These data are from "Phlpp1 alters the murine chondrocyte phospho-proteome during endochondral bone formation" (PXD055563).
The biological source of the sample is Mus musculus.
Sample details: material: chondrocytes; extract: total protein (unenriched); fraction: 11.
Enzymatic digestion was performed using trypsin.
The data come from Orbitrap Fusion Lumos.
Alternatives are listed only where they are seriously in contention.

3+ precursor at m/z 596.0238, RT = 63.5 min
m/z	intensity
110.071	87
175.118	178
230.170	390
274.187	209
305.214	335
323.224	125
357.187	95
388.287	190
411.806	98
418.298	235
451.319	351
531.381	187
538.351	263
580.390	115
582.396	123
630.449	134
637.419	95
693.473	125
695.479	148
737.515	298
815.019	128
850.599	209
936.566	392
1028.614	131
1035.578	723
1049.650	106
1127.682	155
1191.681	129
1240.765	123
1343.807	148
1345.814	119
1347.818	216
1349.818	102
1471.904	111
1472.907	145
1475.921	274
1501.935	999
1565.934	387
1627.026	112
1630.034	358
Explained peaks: {"175.118": "y1", "418.298": "b1", "531.381": "b2", "630.449": "b3", "1191.681": "y8-64", "305.214": "whole tag"}
Putative peptide: [+304.2071]-LIVAM[+15.9949]M[+15.9949]K[+304.2071]PSR
Conf.: very likely
Next best: -
Precursor error: -0.3 ppm | Bonds covered: 4 of 9 | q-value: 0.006 | Protein: Annexin A5 (Anxa5, P48036) | Location: 78-87 | Taxon: Mus musculus | Neutral mass: 1785.050 Da | Residues the ladder does not order: A4-S9